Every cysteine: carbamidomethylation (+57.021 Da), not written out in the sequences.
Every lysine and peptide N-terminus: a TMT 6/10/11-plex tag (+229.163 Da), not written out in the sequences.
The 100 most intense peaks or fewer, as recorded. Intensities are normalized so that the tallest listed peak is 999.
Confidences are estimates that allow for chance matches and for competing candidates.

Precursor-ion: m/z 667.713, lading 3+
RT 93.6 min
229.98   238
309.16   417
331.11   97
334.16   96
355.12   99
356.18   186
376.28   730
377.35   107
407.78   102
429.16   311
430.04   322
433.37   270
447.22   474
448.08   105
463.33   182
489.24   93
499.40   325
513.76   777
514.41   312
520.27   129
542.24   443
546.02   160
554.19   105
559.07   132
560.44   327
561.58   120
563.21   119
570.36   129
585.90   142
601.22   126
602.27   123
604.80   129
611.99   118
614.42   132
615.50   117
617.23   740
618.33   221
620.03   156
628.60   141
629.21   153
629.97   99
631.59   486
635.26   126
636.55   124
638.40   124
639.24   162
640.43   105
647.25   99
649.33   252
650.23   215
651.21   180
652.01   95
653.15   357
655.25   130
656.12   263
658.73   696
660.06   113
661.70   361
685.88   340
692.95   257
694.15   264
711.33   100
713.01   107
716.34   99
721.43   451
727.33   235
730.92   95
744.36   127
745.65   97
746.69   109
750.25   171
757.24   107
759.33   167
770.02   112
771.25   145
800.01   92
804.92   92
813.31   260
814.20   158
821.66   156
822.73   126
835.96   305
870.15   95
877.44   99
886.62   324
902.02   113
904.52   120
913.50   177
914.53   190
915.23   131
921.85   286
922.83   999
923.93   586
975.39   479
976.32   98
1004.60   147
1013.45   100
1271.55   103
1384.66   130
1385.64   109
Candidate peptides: no confident match

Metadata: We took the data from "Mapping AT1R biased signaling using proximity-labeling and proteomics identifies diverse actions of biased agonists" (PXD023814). Derived from Homo sapiens. Recorded for this sample: material: cells (streptavidin-enriched proximity-labeled proteins); genotype: doxycycline-inducible AT1R-APEX overexpression; extract: biotin-streptavidin enrichment; method: TMT multiplexed labeling, Orbitrap. Peptides were produced with trypsin as the protease. Fragment ions were generated by CID. MS2 resolution: low (0.5 m/z tolerance).